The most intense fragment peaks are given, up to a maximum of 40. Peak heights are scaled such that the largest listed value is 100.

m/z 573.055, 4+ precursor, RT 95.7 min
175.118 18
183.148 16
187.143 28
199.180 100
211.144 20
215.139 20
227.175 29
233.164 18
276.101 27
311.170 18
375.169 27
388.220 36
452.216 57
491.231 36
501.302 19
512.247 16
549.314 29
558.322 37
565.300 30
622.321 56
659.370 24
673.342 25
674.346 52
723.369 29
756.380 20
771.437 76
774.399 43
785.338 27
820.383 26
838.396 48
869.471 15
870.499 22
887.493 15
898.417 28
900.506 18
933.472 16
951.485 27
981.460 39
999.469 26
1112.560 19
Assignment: IIPDKDNNTLTIIDTGIGM(+15.99)TK (very likely)
Chemical formula: C98H169N25O35S; Monoisotopic mass: 2288.1934 Da; Explained intensity: 49%; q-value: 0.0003; Neutral mass: 2288.191 Da; Order not shown by the fragments: P3-I12, G18-K21
Peak identities:
y4+	452.216
y5+	565.300
y6+	622.321
y7+	723.369
y8+	838.396
y9+	951.485
b2+	227.175
y4-CH4SO+	388.220
y5-CH4SO+	501.302
y6-CH4SO+	558.322
y7-CH4SO+	659.370
y8-CH4SO+	774.399
y8-H2O+	820.383
y9-H2O+	933.472
a2+	199.180
int(GIGM(+15.99))	375.169

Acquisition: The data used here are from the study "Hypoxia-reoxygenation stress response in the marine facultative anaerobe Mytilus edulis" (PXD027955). The sample derives from Mytilus edulis. Sample conditions: material: digestive gland mitochondria; extract: phosphoprotein enrichment; treatment: hypoxia-reoxygenation (10 min anoxia, 15 min reoxygenation). Enzyme: trypsin. The spectra were recorded on Q Exactive.